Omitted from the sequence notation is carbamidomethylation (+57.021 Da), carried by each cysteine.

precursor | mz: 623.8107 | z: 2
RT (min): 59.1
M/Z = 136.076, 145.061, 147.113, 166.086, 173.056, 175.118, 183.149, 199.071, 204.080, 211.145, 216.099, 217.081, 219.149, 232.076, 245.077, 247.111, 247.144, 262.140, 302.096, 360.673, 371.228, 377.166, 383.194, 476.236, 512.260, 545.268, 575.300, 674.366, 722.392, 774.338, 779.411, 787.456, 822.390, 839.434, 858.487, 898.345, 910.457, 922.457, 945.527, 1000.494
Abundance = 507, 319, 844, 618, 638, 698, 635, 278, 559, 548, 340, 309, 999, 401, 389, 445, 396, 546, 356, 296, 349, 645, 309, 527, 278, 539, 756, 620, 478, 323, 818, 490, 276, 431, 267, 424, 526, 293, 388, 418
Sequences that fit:
1. DGESALVVVDDK: 99%
PTMs: none
Molecular formula: C52H87N13O22
Measured neutral mass: 1245.607 Da
Residues whose order the peaks leave open: D1-G2
Ion assignments: 147.113 = y1, 262.140 = y2, 377.166 = y3, 476.236 = y4, 575.300 = y5, 674.366 = y6, 787.456 = y7, 858.487 = y8, 945.527 = y9, 173.056 = b2, 302.096 = b3, 145.061 = a2, 371.228 = int(SALV)

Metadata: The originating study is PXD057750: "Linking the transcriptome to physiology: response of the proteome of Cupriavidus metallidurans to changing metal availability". This sample is of Cupriavidus metallidurans CH34 origin. Conditions of this sample: medium: Tris-buffered mineral salt medium with sodium gluconate. Protease: trypsin. Measured on Orbitrap Exploris 480 (HCD).